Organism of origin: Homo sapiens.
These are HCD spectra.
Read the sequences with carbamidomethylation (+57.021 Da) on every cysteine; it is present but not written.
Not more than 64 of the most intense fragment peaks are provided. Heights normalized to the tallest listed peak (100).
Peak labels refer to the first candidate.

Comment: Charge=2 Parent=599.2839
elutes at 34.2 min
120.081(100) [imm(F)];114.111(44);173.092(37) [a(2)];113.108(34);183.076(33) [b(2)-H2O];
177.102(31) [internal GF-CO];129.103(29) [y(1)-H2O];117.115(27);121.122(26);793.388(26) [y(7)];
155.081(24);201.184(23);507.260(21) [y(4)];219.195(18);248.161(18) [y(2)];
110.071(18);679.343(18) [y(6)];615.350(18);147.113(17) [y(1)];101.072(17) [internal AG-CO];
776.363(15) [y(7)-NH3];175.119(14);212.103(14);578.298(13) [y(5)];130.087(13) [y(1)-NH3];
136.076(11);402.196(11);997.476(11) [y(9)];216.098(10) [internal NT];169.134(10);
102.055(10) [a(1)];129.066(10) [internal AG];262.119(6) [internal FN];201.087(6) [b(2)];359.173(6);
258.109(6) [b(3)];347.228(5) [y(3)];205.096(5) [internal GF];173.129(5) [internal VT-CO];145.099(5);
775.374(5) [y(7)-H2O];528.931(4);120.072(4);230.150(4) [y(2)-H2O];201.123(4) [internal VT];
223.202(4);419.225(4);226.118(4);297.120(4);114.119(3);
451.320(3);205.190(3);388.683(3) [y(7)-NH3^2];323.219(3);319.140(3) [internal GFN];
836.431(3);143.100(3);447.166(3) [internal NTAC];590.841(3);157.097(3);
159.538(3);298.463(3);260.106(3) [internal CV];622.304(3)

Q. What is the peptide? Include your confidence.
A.
1. EAGFNTACVTK [very high]